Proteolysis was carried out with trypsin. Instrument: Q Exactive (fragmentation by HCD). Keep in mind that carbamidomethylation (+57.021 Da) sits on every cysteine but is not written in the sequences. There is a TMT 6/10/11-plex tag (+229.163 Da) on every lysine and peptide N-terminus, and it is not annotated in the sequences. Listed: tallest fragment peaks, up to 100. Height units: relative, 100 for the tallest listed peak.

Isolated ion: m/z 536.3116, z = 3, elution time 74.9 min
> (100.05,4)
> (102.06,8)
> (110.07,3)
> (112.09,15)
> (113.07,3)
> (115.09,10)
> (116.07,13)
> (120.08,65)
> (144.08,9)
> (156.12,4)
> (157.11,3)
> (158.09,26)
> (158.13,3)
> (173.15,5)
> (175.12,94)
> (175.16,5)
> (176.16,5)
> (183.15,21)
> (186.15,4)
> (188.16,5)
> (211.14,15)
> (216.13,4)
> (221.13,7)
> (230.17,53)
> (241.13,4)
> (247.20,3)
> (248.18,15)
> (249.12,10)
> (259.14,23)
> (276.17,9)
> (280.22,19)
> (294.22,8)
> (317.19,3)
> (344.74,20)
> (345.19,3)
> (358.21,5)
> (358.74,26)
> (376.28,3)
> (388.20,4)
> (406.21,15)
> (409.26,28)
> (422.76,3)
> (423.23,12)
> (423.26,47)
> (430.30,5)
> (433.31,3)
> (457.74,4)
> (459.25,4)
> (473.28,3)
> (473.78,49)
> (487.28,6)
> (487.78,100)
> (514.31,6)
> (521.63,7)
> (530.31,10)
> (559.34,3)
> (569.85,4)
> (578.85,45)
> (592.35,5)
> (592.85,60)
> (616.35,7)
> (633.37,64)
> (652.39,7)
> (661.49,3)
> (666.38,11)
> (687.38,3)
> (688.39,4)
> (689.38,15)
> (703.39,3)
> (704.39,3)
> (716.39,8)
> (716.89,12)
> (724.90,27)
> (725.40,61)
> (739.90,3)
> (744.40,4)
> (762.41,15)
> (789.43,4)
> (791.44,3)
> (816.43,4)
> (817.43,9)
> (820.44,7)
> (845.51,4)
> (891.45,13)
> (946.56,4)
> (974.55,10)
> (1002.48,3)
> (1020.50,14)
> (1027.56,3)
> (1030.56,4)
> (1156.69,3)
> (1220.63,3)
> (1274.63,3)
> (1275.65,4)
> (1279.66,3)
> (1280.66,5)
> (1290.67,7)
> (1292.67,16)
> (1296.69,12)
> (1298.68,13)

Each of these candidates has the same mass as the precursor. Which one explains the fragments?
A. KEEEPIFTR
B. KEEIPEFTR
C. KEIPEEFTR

A.

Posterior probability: 99%
Fragment assignments:
102.06  Imm-E
112.09  Imm-R-NH3
120.08  Imm-F
157.11  y1-H2O
158.09  y1-NH3
175.12  y1
183.15  PI-CO internal
211.14  PI internal
221.13  FT-CO internal
230.17  intact tag
249.12  FT internal
259.14  y2-NH3
276.17  y2
294.22  b1++
317.19  y5++
358.21  PIF internal
358.74  b2++
406.21  y3-NH3
423.23  y3
423.26  b3++
487.78  b4++
530.31  p-H2O+++
592.85  b6++
616.35  y5-NH3
633.37  y5
666.38  b7++
744.40  y6-H2O
762.41  y6
845.51  b3
891.45  y7
946.56  a4
974.55  b4
1002.48  y8-H2O
1020.50  y8